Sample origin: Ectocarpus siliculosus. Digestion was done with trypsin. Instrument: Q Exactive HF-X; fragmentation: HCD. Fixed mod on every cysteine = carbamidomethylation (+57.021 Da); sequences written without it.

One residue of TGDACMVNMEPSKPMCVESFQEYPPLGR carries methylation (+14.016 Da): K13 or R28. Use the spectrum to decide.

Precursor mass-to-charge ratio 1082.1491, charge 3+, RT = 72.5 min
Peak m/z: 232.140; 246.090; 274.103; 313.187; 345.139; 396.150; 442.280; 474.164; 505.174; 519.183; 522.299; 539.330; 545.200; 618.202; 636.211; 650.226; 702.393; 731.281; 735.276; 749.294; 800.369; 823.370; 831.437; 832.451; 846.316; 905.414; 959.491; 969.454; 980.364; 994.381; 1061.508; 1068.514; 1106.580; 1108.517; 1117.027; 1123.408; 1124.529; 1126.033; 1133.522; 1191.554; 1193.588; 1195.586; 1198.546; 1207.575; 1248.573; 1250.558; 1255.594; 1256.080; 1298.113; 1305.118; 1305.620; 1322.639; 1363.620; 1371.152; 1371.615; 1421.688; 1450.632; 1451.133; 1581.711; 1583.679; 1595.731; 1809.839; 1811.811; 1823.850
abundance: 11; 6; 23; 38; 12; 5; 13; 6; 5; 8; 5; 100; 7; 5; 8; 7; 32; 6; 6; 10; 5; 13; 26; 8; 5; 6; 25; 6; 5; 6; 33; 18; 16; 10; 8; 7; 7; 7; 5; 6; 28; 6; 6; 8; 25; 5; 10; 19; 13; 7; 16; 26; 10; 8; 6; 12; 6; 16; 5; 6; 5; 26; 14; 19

K13 is the site: TGDACMVNMEPSK[Methyl]PMCVESFQEYPPLGR. y5 at 539.330, y6 at 702.393 and y10 at 1193.588: consistent with K13, not with R28.

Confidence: fairly high
Identified fragments: 539.33 (y5), 702.39 (y6), 1193.59 (y10), 1809.84 (y15), 1322.64 (y11), 831.44 (y7), 959.49 (y8), 274.10 (b3), 1068.51 (y18^2), 1305.62 (y11-NH3), 1451.13 (b25^2+i), 1106.58 (y9), 442.28 (y4), 345.14 (b4), 1421.69 (y12), 232.14 (y2), 1255.59 (y21^2), 636.21 (b6), 1305.12 (y22^2), 1124.53 (y19-NH3^2), 735.28 (b7), 1198.55 (y20^2), 1450.63 (b25^2), 905.41 (y15^2), 246.09 (int. NM), 522.30 (y5-NH3), 618.20 (b6-H2O), 980.36 (b9), 1581.71 (y13), 505.17 (b5)